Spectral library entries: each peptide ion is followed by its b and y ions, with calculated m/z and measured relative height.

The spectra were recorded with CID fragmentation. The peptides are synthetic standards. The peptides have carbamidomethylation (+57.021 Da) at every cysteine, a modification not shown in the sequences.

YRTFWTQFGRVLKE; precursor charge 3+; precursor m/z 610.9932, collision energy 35
195.123	4	y3++
211.113	1	b3++
276.155	46	y2
320.172	16	b2
351.219	21	y6++
377.687	20	b5++
389.239	14	y3
421.219	11	b3
424.753	35	y7++
428.211	48	b6++
488.782	26	y8++
492.240	29	b7++
539.306	44	y9++
565.775	43	b8++
568.288	300	b4
594.285	27	b9++
632.346	11	y10++
644.409	12	y5
672.336	99	b10++
701.430	272	y6
705.880	13	y11++
721.870	160	b11++
754.367	117	b5
756.404	76	y12++
778.412	744	b12++
834.454	56	y13++
842.460	999	b13++
848.499	175	y7
855.415	62	b6
976.557	43	y8
983.473	62	b7
1077.605	12	y9
1130.542	2	b8
1187.563	1	b9
1263.684	1	y10
1442.733	1	b11

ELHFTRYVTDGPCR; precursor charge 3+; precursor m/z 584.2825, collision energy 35
168.078	5	y2++
175.119	34	y1
216.605	70	y3++
243.134	75	b2
245.116	91	y4++
264.134	5	b4++
302.629	52	y5++
314.658	47	b5++
335.150	48	y2
353.153	104	y6++
380.193	211	b3
392.709	67	b6++
402.687	53	y7++
432.202	169	y3
474.240	192	b7++
484.219	153	y8++
489.224	993	y4
523.775	356	b8++
527.261	310	b4
562.269	633	y9++
574.298	419	b9++
604.251	328	y5
612.793	619	y10++
628.309	41	b5
631.812	394	b10++
660.323	216	b11++
686.327	999	y11++
705.298	745	y6
754.857	366	y12++
784.410	76	b6
788.864	76	b13++
804.367	96	y7
811.399	197	y13++
947.473	22	b7
967.430	75	y8
1046.542	8	b8
1123.531	8	y9
1147.589	11	b9
1262.616	4	b10

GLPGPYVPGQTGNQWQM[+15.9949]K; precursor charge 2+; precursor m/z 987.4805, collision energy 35
294.148	2	y2
325.187	1	b4
422.207	5	y3
422.240	5	b5
585.303	12	b6
597.272	1	y10++
608.286	5	y4
645.798	5	y11++
684.372	177	b7
695.333	2	y12++
736.345	14	y5
781.424	4	b8
825.391	47	y14++
838.446	4	b9
850.388	7	y6
853.901	1	y15++
902.428	999	y16++
907.409	16	y7
958.970	3	y17++
966.504	16	b10
1008.457	25	y8
1067.552	9	b11
1124.573	11	b12
1136.515	5	y9
1193.537	15	y10
1238.616	6	b13
1290.590	451	y11
1366.675	9	b14
1389.658	29	y12
1552.721	13	y13
1552.754	13	b15
1649.774	5	y14
1680.813	3	b16
1827.848	3	b17

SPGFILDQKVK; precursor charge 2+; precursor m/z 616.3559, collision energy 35
185.092	24	b2
242.114	103	b3
246.181	67	y2
374.276	45	y3
389.182	182	b4
422.269	30	y7++
493.769	6	b9++
495.803	81	y8++
502.266	653	b5
502.335	653	y4
524.313	314	y9++
543.303	38	b10++
572.840	327	y10++
730.377	999	b7
730.446	999	y6
843.530	675	y7
858.436	45	b8
986.531	104	b9
990.598	124	y8
1047.620	168	y9
1085.599	248	b10
1144.672	10	y10

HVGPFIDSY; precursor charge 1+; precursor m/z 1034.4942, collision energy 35
294.156	4	b3
384.140	6	y3
391.209	2	b4
497.224	40	y4
538.277	85	b5
644.293	22	y5
651.361	374	b6
741.345	305	y6
766.388	793	b7
798.367	999	y7
853.420	337	b8
897.435	225	y8

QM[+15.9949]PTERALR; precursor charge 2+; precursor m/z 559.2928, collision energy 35
175.119	369	y1
258.174	254	y4++
276.101	166	b2
288.203	58	y2
322.696	70	y5++
359.240	501	y3
373.154	64	b3
373.219	64	y6++
380.176	30	b6++
415.695	89	b7++
421.746	686	y7++
472.237	335	b8++
474.202	172	b4
495.263	274	y8++
515.341	999	y4
603.244	278	b5
644.384	103	y5
745.432	99	y6
759.345	74	b6
830.383	47	b7
842.484	294	y7
943.467	483	b8
989.520	86	y8

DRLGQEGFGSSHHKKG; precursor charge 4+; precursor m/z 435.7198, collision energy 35
157.101	2	y4+++
193.113	5	b3++
202.787	3	y5+++
204.134	18	y2
231.798	6	y6+++
235.148	24	y4++
272.135	178	b2
279.816	11	y8+++
285.653	161	b5++
303.677	21	y5++
328.839	144	y9+++
332.229	3	y3
347.193	13	y6++
347.846	166	y10+++
350.175	247	b6++
378.685	334	b7++
385.219	347	b3
390.709	123	y7++
390.860	123	y11+++
419.220	999	y8++
424.530	336	b12+++
442.241	91	b4
452.220	98	b8++
452.553	98	y13+++
469.288	29	y4
470.217	26	b13+++
480.730	18	b9++
490.248	106	y14+++
492.754	376	y9++
521.265	899	y10++
542.282	40	y15+++
555.613	74	b15+++
567.762	95	b11++
570.299	167	b5
585.786	352	y11++
606.347	19	y5
636.292	7	b12++
678.326	3	y13++
693.379	2	y6
699.342	54	b6
704.821	3	b13++
734.868	1	y14++
756.363	44	b7
780.411	2	y7
903.432	2	b8

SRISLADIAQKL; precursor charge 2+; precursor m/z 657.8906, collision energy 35
244.140	26	b2
260.197	169	y2
344.205	2	y6++
357.224	25	b3
372.206	33	b7++
388.255	35	y3
428.748	68	b8++
436.266	3	y8++
444.257	24	b4
459.293	101	y4
464.267	49	b9++
528.296	29	b10++
536.324	24	y10++
557.341	78	b5
572.377	384	y5
614.375	16	y11++
628.378	135	b6
687.404	37	y6
743.405	920	b7
758.441	31	y7
856.489	423	b8
871.525	17	y8
927.526	557	b9
958.557	24	y9
1055.584	999	b10
1071.641	44	y10
1183.679	18	b11

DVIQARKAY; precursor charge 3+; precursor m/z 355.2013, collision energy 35
182.081	11	y1
191.110	1	y3++
215.103	280	b2
253.118	5	y2
269.161	7	y4++
328.187	14	b3
342.195	1	b6++
381.213	3	y3
406.243	5	b7++
425.251	999	y7++
441.761	12	b8++
456.245	4	b4
474.785	17	y8++
527.282	4	b5
537.314	1	y4
608.352	4	y5
683.383	1	b6
736.410	1	y6
811.478	1	b7

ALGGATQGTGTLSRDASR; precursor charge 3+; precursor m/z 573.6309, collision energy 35
167.098	1	y3++
175.119	1	y1
185.128	21	b2
224.611	1	y4++
242.150	7	b3
262.151	1	y2
299.171	4	b4
333.188	4	y3
346.178	3	y6++
370.208	16	b5
402.720	5	y7++
448.215	2	y4
453.244	9	y8++
471.256	6	b6
481.754	10	y9++
532.278	11	y10++
560.789	94	y11++
599.315	10	b7
604.316	2	y5
624.818	54	y12++
636.339	4	b14++
656.336	6	b8
675.342	141	y13++
693.852	5	b15++
710.861	48	y14++
729.371	7	b16++
739.371	74	y15++
757.384	4	b9
767.882	999	y16++
772.887	5	b17++
804.432	2	y7
814.405	2	b10
824.424	4	y17++
905.480	1	y8
915.453	1	b11
962.501	1	y9
1115.569	1	b13
1120.571	1	y11

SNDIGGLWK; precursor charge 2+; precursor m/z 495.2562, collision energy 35
147.113	18	y1
202.082	180	b2
252.152	1	y4++
317.109	316	b3
333.192	131	y2
394.719	13	y7++
430.193	198	b4
446.276	24	y3
451.740	44	y8++
487.215	72	b5
503.298	86	y4
544.236	8	b6
560.319	999	y5
657.320	41	b7
673.403	284	y6
788.430	530	y7
843.400	45	b8
902.473	7	y8

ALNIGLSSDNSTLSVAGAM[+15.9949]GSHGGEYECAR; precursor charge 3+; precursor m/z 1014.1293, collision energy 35
299.171	18	b3
349.650	1	y5++
406.187	1	y3
412.255	31	b4
469.277	25	b5
471.193	5	y8++
535.229	3	y4
539.722	14	y9++
582.361	47	b6
583.238	19	y10++
611.749	12	y11++
669.393	30	b7
685.267	11	y12++
698.293	8	y5
720.785	7	y13++
756.425	11	b8
827.335	2	y6
834.349	19	y16++
871.452	11	b9
877.865	71	y17++
884.357	15	y7
934.407	37	y18++
941.378	27	y8
984.931	59	y19++
985.495	62	b10
1028.447	72	y20++
1050.505	4	b22++
1072.527	9	b11
1078.437	3	y9
1079.016	3	b23++
1107.526	5	b24++
1142.981	225	y22++
1165.469	4	y10
1173.575	1	b12
1186.498	459	y23++
1222.491	11	y11
1230.014	935	y24++
1253.579	8	b26++
1286.556	271	y25++
1286.659	271	b13
1315.066	999	y26++
1318.101	6	b27++
1369.526	4	y12
1371.608	128	y27++
1373.691	6	b14
1428.630	30	y28++
1433.635	16	b29++
1472.759	4	b15
1485.172	1	y29++
1497.585	4	y14
1543.796	4	b16
1568.622	3	y15
1600.818	2	b17
1667.690	3	y16
1671.855	2	b18
1754.722	1	y17
1818.890	2	b19
1875.912	1	b20